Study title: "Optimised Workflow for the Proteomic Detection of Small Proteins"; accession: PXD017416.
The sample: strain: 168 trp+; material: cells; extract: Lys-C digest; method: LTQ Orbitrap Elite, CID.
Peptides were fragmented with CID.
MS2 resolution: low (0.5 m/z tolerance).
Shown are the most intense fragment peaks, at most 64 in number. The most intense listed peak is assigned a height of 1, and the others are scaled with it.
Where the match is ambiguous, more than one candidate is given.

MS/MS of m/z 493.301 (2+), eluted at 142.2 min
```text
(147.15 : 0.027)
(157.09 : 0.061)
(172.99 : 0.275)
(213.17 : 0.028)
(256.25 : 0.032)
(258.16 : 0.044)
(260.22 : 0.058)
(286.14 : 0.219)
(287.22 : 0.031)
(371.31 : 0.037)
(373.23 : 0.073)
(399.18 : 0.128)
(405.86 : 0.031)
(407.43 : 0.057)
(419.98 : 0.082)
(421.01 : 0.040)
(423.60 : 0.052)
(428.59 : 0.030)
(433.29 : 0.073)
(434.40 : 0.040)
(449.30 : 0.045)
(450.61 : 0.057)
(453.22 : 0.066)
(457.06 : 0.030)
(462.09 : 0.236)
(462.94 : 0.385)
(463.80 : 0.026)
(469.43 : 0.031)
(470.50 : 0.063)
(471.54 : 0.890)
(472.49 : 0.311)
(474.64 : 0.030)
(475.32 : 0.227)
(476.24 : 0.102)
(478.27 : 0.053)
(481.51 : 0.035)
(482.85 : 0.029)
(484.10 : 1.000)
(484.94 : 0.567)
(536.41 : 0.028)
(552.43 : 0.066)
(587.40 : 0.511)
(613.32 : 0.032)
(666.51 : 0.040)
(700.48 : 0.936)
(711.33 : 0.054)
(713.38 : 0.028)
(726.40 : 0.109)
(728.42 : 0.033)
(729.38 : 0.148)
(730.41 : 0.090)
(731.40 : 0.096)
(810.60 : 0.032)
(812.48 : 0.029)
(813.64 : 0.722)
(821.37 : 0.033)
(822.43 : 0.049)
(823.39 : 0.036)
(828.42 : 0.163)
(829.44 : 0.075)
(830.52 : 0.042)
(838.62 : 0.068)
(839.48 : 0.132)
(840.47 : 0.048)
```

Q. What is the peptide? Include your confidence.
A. [Carbamyl]-EILDVIIK (85%)

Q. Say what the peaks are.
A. 484.10 is parent-H2O++, 700.48 is y6+, 813.64 is y7+, 587.40 is y5+, 172.99 is b1+, 286.14 is b2+, 839.48 is b7+, 399.18 is b3+, 726.40 is b6+, 373.23 is y3+, 260.22 is y2+, 840.47 is b7+ 13C, 258.16 is a2+, 371.31 is a3+, 613.32 is b5+, 147.15 is y1+

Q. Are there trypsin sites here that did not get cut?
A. It has none.

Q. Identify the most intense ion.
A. At m/z 484.10 the ion is parent-H2O++, which denotes the whole peptide after loss of water.

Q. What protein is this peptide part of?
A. Nucleoid-associated protein YaaK (yaaK, P24281), residues 52 to 59.

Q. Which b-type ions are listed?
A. b1, b2, b3, b5, b6 and b7.